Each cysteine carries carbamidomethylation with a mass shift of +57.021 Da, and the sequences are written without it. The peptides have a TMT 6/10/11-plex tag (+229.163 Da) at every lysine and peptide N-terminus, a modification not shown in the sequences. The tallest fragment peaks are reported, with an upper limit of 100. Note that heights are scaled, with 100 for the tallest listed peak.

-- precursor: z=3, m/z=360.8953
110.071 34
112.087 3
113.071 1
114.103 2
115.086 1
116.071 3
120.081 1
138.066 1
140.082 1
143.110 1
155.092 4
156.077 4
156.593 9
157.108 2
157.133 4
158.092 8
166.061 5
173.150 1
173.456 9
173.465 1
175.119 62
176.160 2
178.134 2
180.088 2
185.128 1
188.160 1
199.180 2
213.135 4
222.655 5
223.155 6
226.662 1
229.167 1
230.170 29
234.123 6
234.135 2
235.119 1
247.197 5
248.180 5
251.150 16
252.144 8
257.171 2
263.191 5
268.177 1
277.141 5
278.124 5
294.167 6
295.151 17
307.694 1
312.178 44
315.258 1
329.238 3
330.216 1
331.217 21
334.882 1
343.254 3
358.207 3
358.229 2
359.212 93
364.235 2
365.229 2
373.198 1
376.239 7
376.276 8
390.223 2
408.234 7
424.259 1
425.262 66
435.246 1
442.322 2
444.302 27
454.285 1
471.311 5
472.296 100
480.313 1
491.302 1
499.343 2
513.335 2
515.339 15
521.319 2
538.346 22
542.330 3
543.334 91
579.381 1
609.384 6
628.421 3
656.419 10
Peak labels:
110.071 imm H
112.087 imm R-NH3
156.593 y2^2
157.108 y1-H2O
157.133 int. IA-CO
158.092 y1-NH3
175.119 y1
185.128 int. IA
213.135 y3^2
223.155 int. LH-CO
230.170 intact tag
251.150 int. LH
294.167 y2-H2O
295.151 y2-NH3
312.178 y2
331.217 a1
359.212 b1
364.235 int. ILH
408.234 y3-NH3
425.262 y3
444.302 a2
454.285 b2-H2O
472.296 b2
515.339 a3
521.319 y4-NH3
538.346 y4
543.334 b3
609.384 y5
628.421 a4
656.419 b4
Peptide call: EIAILHR, uncertain; else EIALLHR, uncertain

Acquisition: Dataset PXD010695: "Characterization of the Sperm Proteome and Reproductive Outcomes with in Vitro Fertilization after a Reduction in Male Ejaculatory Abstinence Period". Taxon: Homo sapiens. Peptides were generated by digestion with trypsin. Precursors were fragmented using HCD; instrument: Orbitrap Fusion.